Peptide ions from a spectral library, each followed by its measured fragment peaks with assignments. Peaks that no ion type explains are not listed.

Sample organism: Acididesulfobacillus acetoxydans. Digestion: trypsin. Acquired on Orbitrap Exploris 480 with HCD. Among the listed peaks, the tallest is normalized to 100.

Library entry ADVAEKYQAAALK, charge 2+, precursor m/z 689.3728
129.103; 100 [y1-18]
130.087; 19 [y1-17]
147.114; 75 [y1]
258.145; 13 [a3]
260.199; 59 [y2]
286.142; 76 [b3]
329.182; 27 [a4]
331.238; 14 [y3]
357.180; 17 [b4]
402.275; 17 [y4]
446.767; 23 [y8^2]
458.227; 14 [a5]
473.314; 24 [y5]
486.227; 23 [b5]
546.812; 56 [y10^2]
587.836; 29 [y11-17^2]
596.345; 81 [y11^2]
601.375; 16 [y6]
680.366; 17 [precursor-18^2]
680.866; 20 [precursor-17^2]
764.435; 80 [y7]
892.536; 53 [y8]
905.446; 23 [b8]
1021.576; 60 [y9]
1092.615; 40 [y10]
1118.558; 24 [b11]
1231.656; 29 [b12]
Chance of being right: 99%